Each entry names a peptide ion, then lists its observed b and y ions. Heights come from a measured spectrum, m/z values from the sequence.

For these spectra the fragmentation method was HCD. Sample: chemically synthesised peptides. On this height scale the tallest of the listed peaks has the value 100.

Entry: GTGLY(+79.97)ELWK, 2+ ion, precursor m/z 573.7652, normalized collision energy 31
147.113 31 y1
159.076 23 b2
216.098 5 b3
329.182 2 b4
333.192 42 y2
446.276 15 y3
466.220 17 y6^2+
494.731 27 y7^2+
545.254 11 y8^2+
575.319 15 y4
814.338 1 b7
818.348 100 y5
931.432 19 y6
988.454 75 y7

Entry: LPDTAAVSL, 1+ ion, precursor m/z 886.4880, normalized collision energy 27
211.144 4 b2
219.134 3 y2
318.202 2 y3
326.171 8 b3
427.219 17 b4
498.256 35 b5
561.324 2 y6
569.293 100 b6
668.361 84 b7
755.393 21 b8
773.404 11 y8

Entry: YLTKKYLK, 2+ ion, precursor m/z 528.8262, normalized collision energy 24
147.113 36 y1
277.155 36 b2
378.202 19 b3
390.753 24 y6^2+
447.295 28 y7^2+
679.450 18 y5
780.498 100 y6
910.540 40 b7

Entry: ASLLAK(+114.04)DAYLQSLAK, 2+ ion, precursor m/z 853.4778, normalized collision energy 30
147.113 14 y1
159.076 6 b2
218.150 26 y2
272.160 48 b3
331.234 11 y3
385.245 35 b4
418.266 36 y4
456.282 15 b5
546.325 30 y5
625.841 24 y10^2+
659.409 35 y6
661.359 32 y11^2+
688.364 1 b12^2+
698.420 20 b6
717.901 31 y12^2+
774.443 13 y13^2+
813.446 7 b7
817.959 3 y14^2+
822.472 32 y7
884.484 5 b8
893.509 43 y8
1008.536 100 y9
1047.547 6 b9
1160.631 5 b10
1250.674 51 y10
1288.690 3 b11
1321.711 60 y11
1375.722 1 b12
1434.795 13 y12

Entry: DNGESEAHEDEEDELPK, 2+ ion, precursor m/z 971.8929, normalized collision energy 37
147.113 25 y1
230.077 15 b2
244.166 100 y2
287.099 11 b3
357.250 7 y3
416.141 3 b4
486.292 6 y4
840.312 13 b8
969.354 9 b9
1084.381 8 b10
1103.474 6 y9
1213.424 2 b11
1240.533 4 y10
1342.467 7 b12
1457.494 13 b13
1586.536 11 b14

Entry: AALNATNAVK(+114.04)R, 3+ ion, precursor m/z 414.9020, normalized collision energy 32
143.081 45 b2
175.119 40 y1
370.208 8 b4
417.257 83 y2
437.249 11 y7^2+
441.246 7 b5
516.325 82 y3
587.362 76 y4
701.405 100 y5
802.453 65 y6
873.490 52 y7
987.533 18 y8

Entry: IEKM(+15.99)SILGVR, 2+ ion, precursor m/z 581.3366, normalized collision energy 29
175.119 14 y1
243.134 17 b2
331.209 15 y3
371.229 6 b3
444.293 18 y4
460.273 100 y8^2+
518.264 6 b4
524.795 36 y9^2+
557.377 7 y5
605.296 1 b5
644.409 45 y6
718.380 3 b6
791.444 46 y7
919.539 26 y8
987.554 1 b9
1048.582 7 y9

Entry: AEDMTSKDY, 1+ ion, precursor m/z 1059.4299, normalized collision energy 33
201.087 14 b2
297.108 6 y2
316.114 100 b3
425.203 47 y3
447.154 13 b4
512.235 41 y4
548.202 22 b5
613.283 19 y5
635.234 8 b6
744.323 9 y6
859.350 8 y7
878.356 40 b8

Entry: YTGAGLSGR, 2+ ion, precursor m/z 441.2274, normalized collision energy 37
175.119 17 y1
232.140 6 y2
265.118 8 b2
319.172 21 y3
322.140 2 b3
432.257 8 y4
489.278 40 y5
560.315 18 y6
617.337 100 y7
718.384 33 y8

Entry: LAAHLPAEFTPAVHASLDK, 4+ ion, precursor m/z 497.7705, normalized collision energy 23
147.113 3 y1
185.128 6 b2
253.658 1 b5^2+
302.184 3 b6^2+
313.175 7 y9^3+
335.680 3 y6^2+
337.703 6 b7^2+
346.857 5 y10^3+
385.214 2 y7^2+
393.224 9 b4
395.880 6 y11^3+
402.224 14 b8^2+
420.732 2 y8^2+
462.256 3 y4
469.259 100 y9^2+
475.758 8 b9^2+
494.924 23 y14^3+
506.309 15 b5
519.783 35 y10^2+
526.282 9 b10^2+
532.619 2 y15^3+
533.293 4 y5
578.305 2 y16^3+
593.317 22 y11^2+
601.984 17 y17^3+
603.361 1 b6
625.664 23 y18^3+
657.838 8 y12^2+
670.352 4 y6
674.398 8 b7
693.357 3 y13^2+
741.883 7 y14^2+
769.420 2 y7
798.425 1 y15^2+
803.441 12 b8
840.457 1 y8
937.510 7 y9
950.509 4 b9

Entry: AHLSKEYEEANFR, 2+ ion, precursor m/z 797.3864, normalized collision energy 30
175.119 7 y1
209.103 100 b2
322.187 64 y2
409.219 18 b4
507.267 11 y4
537.314 7 b5
636.310 7 y5
636.796 7 y10^2+
666.357 11 b6
693.338 18 y11^2+
761.868 25 y12^2+
765.353 14 y6
928.416 29 y7
1057.458 46 y8
1087.505 4 b9
1185.553 21 y9
1272.585 75 y10
1385.670 46 y11

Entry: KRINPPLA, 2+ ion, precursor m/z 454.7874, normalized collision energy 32
203.139 2 y2
285.203 2 b2
300.192 14 y3
305.195 89 b5^2+
353.722 100 b6^2+
397.245 35 y4
410.264 63 b7^2+
512.330 44 b4
609.383 31 b5
819.520 4 b7

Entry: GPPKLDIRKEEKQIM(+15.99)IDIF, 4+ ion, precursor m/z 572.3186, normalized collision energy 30
155.081 14 b2
166.086 100 y1
252.134 2 b3
279.170 4 y2
380.229 2 b4
493.313 2 b5
544.986 2 b14^3+
593.998 11 b15^3+
608.340 31 b6
631.692 10 b16^3+
632.356 11 b11^2+
670.035 89 b17^3+
696.404 1 b12^2+
705.371 4 y11^2+
707.729 24 b18^3+
760.433 2 b13^2+
816.975 4 b14^2+
890.493 3 b15^2+
947.035 2 b16^2+
1004.548 8 b17^2+

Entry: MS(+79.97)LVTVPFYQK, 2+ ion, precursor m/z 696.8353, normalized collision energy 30
147.113 6 y1
275.171 4 y2
299.046 6 b2
412.130 3 b3
438.235 8 y3
511.199 4 b4
682.356 100 y5
781.424 21 y6
882.472 64 y7
981.540 26 y8
1094.625 4 y9